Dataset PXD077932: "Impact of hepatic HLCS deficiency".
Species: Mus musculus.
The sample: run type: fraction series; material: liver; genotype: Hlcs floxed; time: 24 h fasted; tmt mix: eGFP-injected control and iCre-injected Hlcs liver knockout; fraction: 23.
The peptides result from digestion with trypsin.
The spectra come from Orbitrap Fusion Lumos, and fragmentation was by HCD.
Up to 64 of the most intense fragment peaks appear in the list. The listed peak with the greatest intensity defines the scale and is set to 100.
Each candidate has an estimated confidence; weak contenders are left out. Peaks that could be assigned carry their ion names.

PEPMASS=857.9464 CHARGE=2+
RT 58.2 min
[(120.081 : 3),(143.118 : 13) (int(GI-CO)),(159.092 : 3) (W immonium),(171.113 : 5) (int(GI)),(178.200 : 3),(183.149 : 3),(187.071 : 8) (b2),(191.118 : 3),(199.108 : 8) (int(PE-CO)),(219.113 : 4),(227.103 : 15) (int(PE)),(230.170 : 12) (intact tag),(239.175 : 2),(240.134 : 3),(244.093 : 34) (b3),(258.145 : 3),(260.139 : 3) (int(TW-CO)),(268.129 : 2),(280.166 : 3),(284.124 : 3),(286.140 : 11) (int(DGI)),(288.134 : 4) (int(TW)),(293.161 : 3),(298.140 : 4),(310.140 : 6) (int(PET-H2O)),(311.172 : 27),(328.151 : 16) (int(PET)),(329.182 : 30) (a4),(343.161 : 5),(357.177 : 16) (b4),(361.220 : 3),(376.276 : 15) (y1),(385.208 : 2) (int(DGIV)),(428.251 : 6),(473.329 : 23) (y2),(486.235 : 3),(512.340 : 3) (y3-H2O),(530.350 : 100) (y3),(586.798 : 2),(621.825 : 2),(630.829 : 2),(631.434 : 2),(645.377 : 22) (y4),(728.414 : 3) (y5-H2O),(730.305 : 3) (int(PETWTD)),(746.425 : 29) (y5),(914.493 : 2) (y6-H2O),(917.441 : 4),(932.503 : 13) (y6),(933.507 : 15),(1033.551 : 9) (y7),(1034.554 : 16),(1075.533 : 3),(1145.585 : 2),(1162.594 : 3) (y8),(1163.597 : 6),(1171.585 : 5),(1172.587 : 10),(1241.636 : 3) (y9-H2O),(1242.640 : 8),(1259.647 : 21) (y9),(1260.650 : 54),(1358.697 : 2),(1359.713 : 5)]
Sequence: ADGIVPETWTDGPK[TMT6plex]
ID confidence: almost certain, 99%
Modified residues: a TMT 6/10/11-plex tag on K14 | Chemical formula: C74[13C]4H120N17[15N]O25 | Precursor error: +0.3 ppm | Explained intensity: 66% | Backbone bonds with an ion: 12 of 13 | Source protein: Large ribosomal subunit protein uL24m (Mrpl24, Q9CQ06) | Location: 162-175 | Precursor neutral mass: 1713.878 Da | Residues the ladder does not order: A1-D2